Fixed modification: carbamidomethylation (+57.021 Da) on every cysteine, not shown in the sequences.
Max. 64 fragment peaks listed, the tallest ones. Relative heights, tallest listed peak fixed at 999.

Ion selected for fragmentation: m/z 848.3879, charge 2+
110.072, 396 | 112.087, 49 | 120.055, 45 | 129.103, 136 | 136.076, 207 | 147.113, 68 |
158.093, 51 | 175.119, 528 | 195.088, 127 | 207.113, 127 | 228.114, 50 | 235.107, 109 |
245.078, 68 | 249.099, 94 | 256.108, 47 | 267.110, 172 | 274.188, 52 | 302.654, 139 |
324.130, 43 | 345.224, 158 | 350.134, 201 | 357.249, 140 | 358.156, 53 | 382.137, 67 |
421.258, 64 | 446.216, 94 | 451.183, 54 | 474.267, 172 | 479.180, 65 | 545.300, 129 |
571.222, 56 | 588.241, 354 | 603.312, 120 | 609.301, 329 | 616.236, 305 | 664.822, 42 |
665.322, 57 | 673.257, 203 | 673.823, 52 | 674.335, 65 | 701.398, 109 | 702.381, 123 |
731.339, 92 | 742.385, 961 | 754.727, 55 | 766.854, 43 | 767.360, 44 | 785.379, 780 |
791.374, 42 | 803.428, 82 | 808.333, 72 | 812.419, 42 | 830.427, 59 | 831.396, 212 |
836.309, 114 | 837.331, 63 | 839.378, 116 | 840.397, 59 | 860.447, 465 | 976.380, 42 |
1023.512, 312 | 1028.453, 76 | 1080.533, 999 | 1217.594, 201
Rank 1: YADEHGYGTVEEAVR (confident)
Molecular formula: C73H106N20O27 | Calculated monoisotopic mass: 1694.7536 Da | Intensity explained: 64% | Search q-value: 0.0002 | Residues the ladder does not order: none
Peak labels:
mz,ion
110.072,imm. H
112.087,imm. R-NH3
136.076,imm. Y
158.093,y1-NH3
175.119,y1
195.088,int HG
207.113,a2
235.107,b2
245.078,int DE
249.099,int EH-H2O
267.110,int EH
274.188,y2
324.130,int EHG
345.224,y3
350.134,b3
382.137,int DEH
451.183,a4
474.267,y4
479.180,b4
588.241,a5
603.312,y5
609.301,y11 2+
616.236,b5
664.822,y12-H2O 2+
665.322,y12-H2O 2+ M+1
673.257,b6
673.823,y12 2+
702.381,y6
731.339,y13 2+
766.854,y14 2+
767.360,y14 2+ M+1
803.428,y7
839.378,p-H2O 2+
860.447,y8
976.380,b9-H2O
1023.512,y9
1080.533,y10
1217.594,y11

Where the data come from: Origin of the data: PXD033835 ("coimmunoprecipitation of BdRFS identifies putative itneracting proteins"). Biological source: Brachypodium distachyon. Sample details: material: leaf; health: healthy; extract: co-immunoprecipitation eluate, in-gel trypsin digest. The sample was digested using trypsin. How were the spectra acquired? On Q Exactive HF, using HCD.